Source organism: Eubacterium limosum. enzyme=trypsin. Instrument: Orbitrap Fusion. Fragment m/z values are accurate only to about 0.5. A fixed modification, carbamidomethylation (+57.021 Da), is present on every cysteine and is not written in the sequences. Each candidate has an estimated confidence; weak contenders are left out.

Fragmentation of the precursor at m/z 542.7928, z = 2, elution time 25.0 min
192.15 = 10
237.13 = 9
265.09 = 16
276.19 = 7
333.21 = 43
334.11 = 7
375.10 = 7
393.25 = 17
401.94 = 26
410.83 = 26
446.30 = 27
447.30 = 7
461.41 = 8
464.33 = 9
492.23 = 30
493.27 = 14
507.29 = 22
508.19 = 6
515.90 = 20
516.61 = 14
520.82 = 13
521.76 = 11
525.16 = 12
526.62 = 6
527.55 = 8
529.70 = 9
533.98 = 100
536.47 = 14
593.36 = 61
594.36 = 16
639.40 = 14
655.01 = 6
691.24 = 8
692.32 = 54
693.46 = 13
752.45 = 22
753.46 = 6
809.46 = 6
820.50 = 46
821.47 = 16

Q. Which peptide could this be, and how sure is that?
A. YTQVFLGTR
P(correct): 0.99

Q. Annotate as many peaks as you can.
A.
276.19 y2
333.21 y3
446.30 y4
593.36 y5
692.32 y6
820.50 y7
410.83 y7^2+
461.41 y8^2+
265.09 b2
393.25 b3
492.23 b4
639.40 b5
752.45 b6
809.46 b7
401.94 y7-H2O^2+
375.10 b3-H2O
237.13 a2
533.98 parent-H2O^2+
447.30 y4 isotope
594.36 y5 isotope
693.46 y6 isotope
753.46 b6 isotope
821.47 y7 isotope

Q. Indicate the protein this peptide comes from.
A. UPF0182 protein B2M23_04895 (B2M23_04895, A0AAC9W2D0), residues 400 to 408; it is shared, with other genes numbering 2.

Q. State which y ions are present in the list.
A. y2, y3, y4, y5, y6, y7 and y8.

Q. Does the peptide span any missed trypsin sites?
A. Count: 0.